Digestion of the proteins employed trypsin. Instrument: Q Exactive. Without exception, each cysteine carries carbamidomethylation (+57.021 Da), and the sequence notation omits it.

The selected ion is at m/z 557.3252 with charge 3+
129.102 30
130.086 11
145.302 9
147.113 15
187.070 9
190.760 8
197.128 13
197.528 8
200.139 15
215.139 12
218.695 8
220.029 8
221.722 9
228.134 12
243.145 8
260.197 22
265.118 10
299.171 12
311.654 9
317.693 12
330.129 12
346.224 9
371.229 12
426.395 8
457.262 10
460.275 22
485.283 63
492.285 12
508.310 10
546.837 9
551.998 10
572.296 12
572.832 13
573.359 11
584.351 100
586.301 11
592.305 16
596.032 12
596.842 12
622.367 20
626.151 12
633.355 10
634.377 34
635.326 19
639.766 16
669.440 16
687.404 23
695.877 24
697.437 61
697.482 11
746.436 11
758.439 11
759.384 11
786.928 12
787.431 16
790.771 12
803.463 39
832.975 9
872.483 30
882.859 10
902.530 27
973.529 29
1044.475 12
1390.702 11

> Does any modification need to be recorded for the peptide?
No, none.

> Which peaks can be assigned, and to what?
584.351 is b5; 485.283 is b4; 697.437 is b6; 872.483 is y8; 129.102 is y1-H2O; 973.529 is y9; 687.404 is y6; 460.275 is y4; 260.197 is y2; 669.440 is a6; 147.113 is y1; 200.139 is int NL-CO; 197.128 is int LT-H2O; 596.842 is b11-H2O++; 492.285 is b9++; 215.139 is int LT; 371.229 is y3-H2O; 299.171 is int ANL; 228.134 is int NL; 130.086 is y1-NH3; 758.439 is y7; 573.359 is y5; 243.145 is b4++

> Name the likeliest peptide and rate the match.
RQTVVLTNANLAELK (prob. 0.99)

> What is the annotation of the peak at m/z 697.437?
m/z 697.437 corresponds to b6, i.e. the first 6 residues (RQTVVL), charge 1+.

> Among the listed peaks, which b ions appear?
b4, b5, b6 and b9.